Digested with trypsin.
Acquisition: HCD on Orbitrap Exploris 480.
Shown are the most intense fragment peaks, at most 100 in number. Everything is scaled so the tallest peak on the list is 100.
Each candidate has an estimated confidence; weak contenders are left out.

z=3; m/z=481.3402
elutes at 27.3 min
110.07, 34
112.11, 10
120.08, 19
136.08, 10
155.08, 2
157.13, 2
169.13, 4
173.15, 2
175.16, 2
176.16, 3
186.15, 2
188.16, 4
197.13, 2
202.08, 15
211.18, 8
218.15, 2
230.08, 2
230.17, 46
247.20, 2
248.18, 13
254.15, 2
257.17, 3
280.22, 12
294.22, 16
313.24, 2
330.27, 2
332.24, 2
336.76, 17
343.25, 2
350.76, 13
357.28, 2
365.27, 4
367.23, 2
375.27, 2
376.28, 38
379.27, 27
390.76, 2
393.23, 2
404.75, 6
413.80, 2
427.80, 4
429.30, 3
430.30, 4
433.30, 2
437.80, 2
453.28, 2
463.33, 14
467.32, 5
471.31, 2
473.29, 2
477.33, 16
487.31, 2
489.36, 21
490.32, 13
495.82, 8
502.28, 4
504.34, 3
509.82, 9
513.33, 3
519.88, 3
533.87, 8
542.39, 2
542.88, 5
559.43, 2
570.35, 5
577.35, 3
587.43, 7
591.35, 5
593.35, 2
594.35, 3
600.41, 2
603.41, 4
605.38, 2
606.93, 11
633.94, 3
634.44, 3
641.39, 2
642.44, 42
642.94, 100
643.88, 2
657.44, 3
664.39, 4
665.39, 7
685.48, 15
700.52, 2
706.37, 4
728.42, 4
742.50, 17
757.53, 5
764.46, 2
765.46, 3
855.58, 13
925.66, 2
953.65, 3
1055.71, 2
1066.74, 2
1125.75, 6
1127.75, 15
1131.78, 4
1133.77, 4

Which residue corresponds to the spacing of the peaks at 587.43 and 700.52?
The separation is 113.09, consistent with leucine or isoleucine (L/I) at residue mass 113.08.

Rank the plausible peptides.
{"[TMT6plex]-K[TMT6plex]LGPVLK[TMT6plex]": "very likely"}

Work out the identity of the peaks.
376.28: y(1) | 489.36: y(2) | 685.48: y(4) | 343.25: y(4) 2+ | 742.50: y(5) | 855.58: y(6) | 587.43: b(1) | 294.22: b(1) 2+ | 700.52: b(2) | 350.76: b(2) 2+ | 757.53: b(3) | 379.27: b(3) 2+ | 427.80: b(4) 2+ | 953.65: b(5) | 477.33: b(5) 2+ | 1066.74: b(6) | 533.87: b(6) 2+ | 559.43: a(1) | 925.66: a(5) | 254.15: internal GPV | 230.17: tag ion

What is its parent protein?
NADH-quinone oxidoreductase subunit B (nuoB, A0A0N0ZV60, Chryseobacterium indologenes), residues 91 to 97 (shared; other genes: 1).

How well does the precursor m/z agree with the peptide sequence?
The error is -0.9 ppm, given a calculated m/z of 481.3406.

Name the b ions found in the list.
b1, b2, b3, b4, b5 and b6.